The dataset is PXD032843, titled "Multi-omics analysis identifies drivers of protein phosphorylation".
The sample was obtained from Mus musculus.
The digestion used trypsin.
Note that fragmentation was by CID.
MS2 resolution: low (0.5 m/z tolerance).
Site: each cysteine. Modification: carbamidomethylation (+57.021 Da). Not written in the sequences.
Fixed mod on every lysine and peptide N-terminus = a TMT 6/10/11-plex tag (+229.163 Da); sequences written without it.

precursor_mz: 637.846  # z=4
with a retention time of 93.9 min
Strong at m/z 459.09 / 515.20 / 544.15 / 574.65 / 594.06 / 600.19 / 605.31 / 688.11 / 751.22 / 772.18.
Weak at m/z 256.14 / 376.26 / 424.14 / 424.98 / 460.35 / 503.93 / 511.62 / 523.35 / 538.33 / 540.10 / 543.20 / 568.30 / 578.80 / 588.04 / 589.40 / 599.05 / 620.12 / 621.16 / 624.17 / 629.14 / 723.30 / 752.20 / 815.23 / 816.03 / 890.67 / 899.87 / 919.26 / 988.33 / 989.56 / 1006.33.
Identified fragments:
376.26	y1
688.11	y10 2+
459.09	y10 3+
772.18	y12 2+
515.20	y12 3+
544.15	y13 3+
899.87	y15 2+
600.19	y15 3+
751.22	b4
919.26	b6
460.35	b6 2+
1006.33	b7
588.04	b9 2+
890.67	y15-H2O 2+
578.80	b9-H2O 2+
723.30	y11 2+ or a4
752.20	b4 isotope
Match: S[+79.9663]LQLPASPAPEPSTRPAYK
Probability correct: 0.90
Share of listed intensity explained: 62% | Bonds covered: 5 of 18 | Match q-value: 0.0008 | Order not fixed by the main ion series: S1-L4, P5-A6, P8-A9, P10-Y18